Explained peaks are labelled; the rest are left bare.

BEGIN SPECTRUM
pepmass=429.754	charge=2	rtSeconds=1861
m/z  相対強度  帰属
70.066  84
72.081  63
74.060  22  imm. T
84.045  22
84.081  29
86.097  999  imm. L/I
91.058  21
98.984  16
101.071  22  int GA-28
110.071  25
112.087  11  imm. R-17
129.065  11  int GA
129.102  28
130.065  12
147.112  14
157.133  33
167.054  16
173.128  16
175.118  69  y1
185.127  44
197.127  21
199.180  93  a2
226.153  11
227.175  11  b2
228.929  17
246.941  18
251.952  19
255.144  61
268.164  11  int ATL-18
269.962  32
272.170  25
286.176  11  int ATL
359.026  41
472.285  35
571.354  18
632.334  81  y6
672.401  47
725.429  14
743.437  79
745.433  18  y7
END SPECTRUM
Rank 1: LIGATLDR (90%)
Explained intensity: 61% | Bond coverage: 3 of 7 | Source protein: Glutamate synthase [NADPH] large chain (gltB, A0A0K2GHL8) | Location: 364-371 | Species: Nitrospira moscoviensis

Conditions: Organism of origin: Nitrospira moscoviensis. Conditions of this sample: run type: fraction series; strain: M-1; genome: NZ_CP011801.1; material: cells; medium: NOB mineral salts medium with nitrite; setting: membrane bioreactor, steady state; extract: soluble protein fraction, high pH reversed-phase fractionated; fraction: high pH fraction 4. Digestion enzyme: trypsin. Acquisition was done on Q Exactive.